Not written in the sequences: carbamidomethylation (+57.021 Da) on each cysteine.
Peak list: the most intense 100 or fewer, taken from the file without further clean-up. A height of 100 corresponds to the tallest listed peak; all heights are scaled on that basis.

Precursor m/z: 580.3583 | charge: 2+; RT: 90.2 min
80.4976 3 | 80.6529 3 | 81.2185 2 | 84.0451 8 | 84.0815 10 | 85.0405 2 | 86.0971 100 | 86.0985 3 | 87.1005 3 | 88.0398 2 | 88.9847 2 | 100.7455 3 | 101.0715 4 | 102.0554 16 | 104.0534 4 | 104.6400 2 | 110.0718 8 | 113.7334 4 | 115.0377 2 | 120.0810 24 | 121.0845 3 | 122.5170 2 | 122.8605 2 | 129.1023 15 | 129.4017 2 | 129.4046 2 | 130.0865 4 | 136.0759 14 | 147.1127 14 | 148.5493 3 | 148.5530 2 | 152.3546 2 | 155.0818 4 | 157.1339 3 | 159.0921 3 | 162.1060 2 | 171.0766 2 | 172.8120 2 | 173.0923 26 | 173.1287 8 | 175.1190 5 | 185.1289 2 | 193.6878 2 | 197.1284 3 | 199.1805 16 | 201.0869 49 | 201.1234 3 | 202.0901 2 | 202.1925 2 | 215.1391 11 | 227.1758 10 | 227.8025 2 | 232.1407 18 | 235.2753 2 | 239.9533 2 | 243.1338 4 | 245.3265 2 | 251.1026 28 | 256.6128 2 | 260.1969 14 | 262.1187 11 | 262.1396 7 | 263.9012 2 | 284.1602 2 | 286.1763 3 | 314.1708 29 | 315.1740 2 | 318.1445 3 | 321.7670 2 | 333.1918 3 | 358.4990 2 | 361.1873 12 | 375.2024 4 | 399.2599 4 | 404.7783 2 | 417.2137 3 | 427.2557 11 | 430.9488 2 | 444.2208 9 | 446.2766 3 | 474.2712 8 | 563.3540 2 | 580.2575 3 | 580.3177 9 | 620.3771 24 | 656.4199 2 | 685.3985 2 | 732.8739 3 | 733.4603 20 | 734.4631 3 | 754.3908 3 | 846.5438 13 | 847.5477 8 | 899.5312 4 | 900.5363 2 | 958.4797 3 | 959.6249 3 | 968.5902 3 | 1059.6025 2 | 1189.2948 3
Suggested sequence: AEILLGGFVIK (prob. 99%)
Molecular formula: C56H94N12O14
Calculated mass: 1158.7012 Da
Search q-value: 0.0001
Peak assignments:
y1: 147.1127
y2: 260.1969
y5: 563.3540
y6: 620.3771
y7: 733.4603
y8: 846.5438
y9: 959.6249
b2: 201.0869
b3: 314.1708
b4: 427.2557
y1-H2O: 129.1023
y1-NH3: 130.0865
a2: 173.0923
a3: 286.1763
a4: 399.2599
int IL-CO: 199.1805
int EI-CO: 215.1391
int IL: 227.1758
int EI: 243.1338
int GGF: 262.1187
int GGFV: 361.1873
int LGGF: 375.2024
imm E-H2O: 84.0451
imm K-NH3: 84.0815
imm L/I: 86.0971
imm E: 102.0554
imm F: 120.0810
imm L/I isotope: 87.1005
imm F isotope: 121.0845
b2 isotope: 202.0901
b3 isotope: 315.1740
y7 isotope: 734.4631
y8 isotope: 847.5477

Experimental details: The digestion used trypsin. What were the spectra measured on? Q Exactive.